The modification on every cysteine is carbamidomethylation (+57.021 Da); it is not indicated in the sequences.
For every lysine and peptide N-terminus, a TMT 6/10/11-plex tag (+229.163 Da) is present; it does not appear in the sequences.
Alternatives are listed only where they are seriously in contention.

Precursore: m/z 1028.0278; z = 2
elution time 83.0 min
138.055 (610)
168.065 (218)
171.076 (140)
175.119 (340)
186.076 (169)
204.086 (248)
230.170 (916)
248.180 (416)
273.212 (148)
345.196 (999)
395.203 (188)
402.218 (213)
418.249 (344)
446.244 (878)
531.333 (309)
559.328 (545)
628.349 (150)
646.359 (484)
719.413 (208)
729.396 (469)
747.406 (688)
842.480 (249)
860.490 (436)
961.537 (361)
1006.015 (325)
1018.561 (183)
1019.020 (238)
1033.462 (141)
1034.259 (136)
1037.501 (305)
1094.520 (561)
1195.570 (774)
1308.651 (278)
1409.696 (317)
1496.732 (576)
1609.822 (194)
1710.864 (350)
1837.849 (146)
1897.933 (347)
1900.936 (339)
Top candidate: DTLSTITGPTTQNTYGR
Posterior probability: 0.99
Modified residues: only the fixed ones | Theoretical neutral mass: 2054.0483 Da | Precursor mass error: -3.5 ppm | Intensity explained: 76% | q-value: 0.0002 | Source protein: Olfactomedin-like protein 2B (Olfml2b, Q3V1G4) | Location: 492-508 | Species: Mus musculus | Order not shown by the fragments: P9-T14, Y15-G16
Peak assignments: 175.119 [y1] | 395.203 [y3] | 1037.501 [y9] | 1094.520 [y10] | 1195.570 [y11] | 1308.651 [y12] | 1409.696 [y13] | 1496.732 [y14] | 1609.822 [y15] | 1710.864 [y16] | 345.196 [b1] | 446.244 [b2] | 559.328 [b3] | 646.359 [b4] | 747.406 [b5] | 860.490 [b6] | 961.537 [b7] | 1018.561 [b8] | 628.349 [b4-H2O] | 729.396 [b5-H2O] | 842.480 [b6-H2O] | 418.249 [a2] | 531.333 [a3] | 719.413 [a5] | 1019.020 [parent-H2O++] | 230.170 [cleaved tag]

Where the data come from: The material is from Mus musculus. Recorded for this sample: material: primary lung fibroblasts; tmt channels: control, hypoosmotic, hyperosmotic, low temperature, high temperature (duplicates) mixed in one run. Enzymatic digestion was performed using trypsin. MS/MS on Q Exactive, fragmentation by HCD.